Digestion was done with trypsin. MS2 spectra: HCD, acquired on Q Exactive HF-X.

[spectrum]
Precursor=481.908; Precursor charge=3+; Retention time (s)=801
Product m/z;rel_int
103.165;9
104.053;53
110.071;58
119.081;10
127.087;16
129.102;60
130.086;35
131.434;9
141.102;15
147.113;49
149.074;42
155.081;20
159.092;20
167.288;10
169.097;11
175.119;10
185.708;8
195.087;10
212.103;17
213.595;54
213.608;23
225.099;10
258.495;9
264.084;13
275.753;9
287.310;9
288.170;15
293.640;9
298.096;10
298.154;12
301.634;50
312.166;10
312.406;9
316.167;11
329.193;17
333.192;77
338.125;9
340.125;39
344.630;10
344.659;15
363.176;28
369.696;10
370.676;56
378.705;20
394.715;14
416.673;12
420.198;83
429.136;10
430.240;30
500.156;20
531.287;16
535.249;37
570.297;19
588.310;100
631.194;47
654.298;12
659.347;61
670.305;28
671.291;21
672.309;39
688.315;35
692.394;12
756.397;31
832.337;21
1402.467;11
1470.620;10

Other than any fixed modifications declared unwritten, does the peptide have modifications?
None.

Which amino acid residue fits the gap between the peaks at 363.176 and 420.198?
Difference 57.022, in line with glycine (G) (residue mass 57.021).

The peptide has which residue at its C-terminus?
It is arginine (R).

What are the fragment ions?
immonium H = 110.071, y1 = 175.119, b2 = 195.087, y3-NH3 = 312.166, y3 = 329.193, b8++ = 344.659, b4 = 363.176, y8-H2O++ = 369.696, y8++ = 378.705, b5 = 420.198, y4 = 430.240, y5 = 531.287, y6-H2O = 570.297, y6 = 588.310, y7 = 659.347, b8-H2O = 670.305, b8-NH3 = 671.291, b8 = 688.315, y8 = 756.397

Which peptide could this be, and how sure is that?
HGPAGPNGPAGTTGPR [99%]